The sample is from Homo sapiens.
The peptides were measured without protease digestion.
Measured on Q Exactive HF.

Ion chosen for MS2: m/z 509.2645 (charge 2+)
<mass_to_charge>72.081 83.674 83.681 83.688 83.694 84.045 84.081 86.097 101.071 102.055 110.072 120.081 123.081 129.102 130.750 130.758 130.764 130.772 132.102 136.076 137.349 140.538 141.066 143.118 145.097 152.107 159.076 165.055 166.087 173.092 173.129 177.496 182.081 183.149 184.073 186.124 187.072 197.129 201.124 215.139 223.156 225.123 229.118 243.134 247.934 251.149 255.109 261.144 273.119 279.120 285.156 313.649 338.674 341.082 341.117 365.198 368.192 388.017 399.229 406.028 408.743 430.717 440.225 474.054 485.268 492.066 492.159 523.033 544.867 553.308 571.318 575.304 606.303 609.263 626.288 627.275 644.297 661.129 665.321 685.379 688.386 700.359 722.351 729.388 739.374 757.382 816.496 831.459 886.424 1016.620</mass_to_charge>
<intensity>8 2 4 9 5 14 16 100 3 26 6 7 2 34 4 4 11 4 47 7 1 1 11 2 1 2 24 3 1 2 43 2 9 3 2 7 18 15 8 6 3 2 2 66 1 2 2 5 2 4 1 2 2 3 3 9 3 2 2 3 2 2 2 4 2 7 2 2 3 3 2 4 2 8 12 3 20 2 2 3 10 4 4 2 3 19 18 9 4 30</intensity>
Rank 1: TVNQSNIEL 90%
Modified residues: none
Theoretical neutral mass: 1016.5138 Da
Intensity explained: 50%
Bond coverage: 5 of 8
From protein: Pygopus homolog 1 (PYGO1, Q9Y3Y4)
Position in protein: 265-273
Residues the ladder does not order: T1-V2, N3-Q4, S5-N6
Fragment annotation:
imm V: 72.08
imm E-H2O: 84.05
imm L/I: 86.10
imm Q: 101.07
imm E: 102.06
y1: 132.10
a2: 173.13
b2: 201.12
y2-H2O: 243.13
y2: 261.14
y5: 575.30
b6-H2O: 626.29
b6-NH3: 627.28
b6: 644.30
a7: 729.39
b7-H2O: 739.37
b7: 757.38
b8: 886.42